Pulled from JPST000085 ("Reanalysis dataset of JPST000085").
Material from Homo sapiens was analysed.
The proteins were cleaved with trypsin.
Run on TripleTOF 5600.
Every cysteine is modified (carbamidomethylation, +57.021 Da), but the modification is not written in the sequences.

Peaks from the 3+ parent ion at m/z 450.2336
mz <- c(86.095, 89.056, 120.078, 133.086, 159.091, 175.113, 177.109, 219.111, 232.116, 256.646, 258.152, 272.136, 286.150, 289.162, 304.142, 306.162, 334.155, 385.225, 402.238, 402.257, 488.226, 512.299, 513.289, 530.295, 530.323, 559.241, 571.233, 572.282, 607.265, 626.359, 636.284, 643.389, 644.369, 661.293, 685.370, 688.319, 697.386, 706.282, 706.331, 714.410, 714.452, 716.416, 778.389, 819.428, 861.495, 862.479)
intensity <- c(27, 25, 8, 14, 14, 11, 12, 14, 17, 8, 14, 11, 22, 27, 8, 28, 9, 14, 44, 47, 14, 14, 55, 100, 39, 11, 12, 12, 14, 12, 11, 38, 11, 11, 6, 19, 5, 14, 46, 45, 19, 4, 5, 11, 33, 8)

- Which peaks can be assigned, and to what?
  m/z 289.16: y2 +NR
m/z 402.24: y3 +L
m/z 530.30: y4 +Q
m/z 643.39: y5 +L
m/z 861.50: y7 +FA
m/z 706.33: b6
m/z 272.14: y2-NH3
m/z 385.23: y3-NH3
m/z 626.36: y5-NH3
m/z 697.39: y6-NH3
m/z 688.32: b6-H2O
m/z 219.11: internal FA
m/z 306.16: internal WF-CO
m/z 334.16: internal WF
m/z 86.10: immonium L/I
m/z 120.08: immonium F
m/z 159.09: immonium W

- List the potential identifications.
  SDVWFALQLNR
Confidence in the match: 99%
Lower-ranked matches: nothing close

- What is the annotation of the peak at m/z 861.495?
  The signal at m/z 861.495 is annotated y7: the last 7 residues (FALQLNR), charge 1+.

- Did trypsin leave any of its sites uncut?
  No site was missed.